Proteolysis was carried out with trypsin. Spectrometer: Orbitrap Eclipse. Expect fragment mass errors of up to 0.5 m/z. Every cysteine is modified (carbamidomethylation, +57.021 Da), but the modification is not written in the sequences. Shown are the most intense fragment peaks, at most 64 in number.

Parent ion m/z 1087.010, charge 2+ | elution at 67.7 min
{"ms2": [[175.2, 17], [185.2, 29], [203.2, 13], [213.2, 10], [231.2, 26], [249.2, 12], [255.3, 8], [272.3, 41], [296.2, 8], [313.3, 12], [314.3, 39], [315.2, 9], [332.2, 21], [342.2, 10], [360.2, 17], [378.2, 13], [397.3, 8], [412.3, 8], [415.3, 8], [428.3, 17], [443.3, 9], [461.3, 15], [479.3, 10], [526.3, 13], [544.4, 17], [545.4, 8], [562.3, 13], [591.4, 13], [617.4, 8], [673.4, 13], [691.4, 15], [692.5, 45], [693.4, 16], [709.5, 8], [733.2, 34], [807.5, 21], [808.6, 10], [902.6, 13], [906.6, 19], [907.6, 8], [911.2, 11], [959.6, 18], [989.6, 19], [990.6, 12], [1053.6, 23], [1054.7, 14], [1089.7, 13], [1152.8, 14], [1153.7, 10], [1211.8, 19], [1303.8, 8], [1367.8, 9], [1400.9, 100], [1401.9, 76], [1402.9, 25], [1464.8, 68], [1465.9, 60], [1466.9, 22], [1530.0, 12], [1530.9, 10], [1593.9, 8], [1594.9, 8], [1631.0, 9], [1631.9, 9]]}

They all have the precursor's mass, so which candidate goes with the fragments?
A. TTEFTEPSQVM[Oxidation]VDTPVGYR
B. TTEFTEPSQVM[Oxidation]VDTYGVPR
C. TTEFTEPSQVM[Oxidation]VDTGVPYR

Candidate B. Totals of matched b and y ions: 15 for A, 17 for B and 15 for C.

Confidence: 99%
Ions assigned: 272.3: y(2), 428.3: y(4), 591.4: y(5), 692.5: y(6), 807.5: y(7), 906.6: y(8), 1053.6: y(9), 1152.8: y(10), 1367.8: y(12), 1464.8: y(13), 733.2: y(13)++, 1593.9: y(14), 203.2: b(2), 332.2: b(3), 479.3: b(4), 709.5: b(6), 255.3: y(2)-NH3, 185.2: b(2)-H2O, 314.3: b(3)-H2O, 461.3: b(4)-H2O, 562.3: b(5)-H2O, 691.4: b(6)-H2O, 175.2: y(1) or a(2), 693.4: y(6) M+1, 808.6: y(7) M+1, 907.6: y(8) M+1, 1054.7: y(9) M+1, 1153.7: y(10) M+1, 1465.9: y(13) M+1, 1594.9: y(14) M+1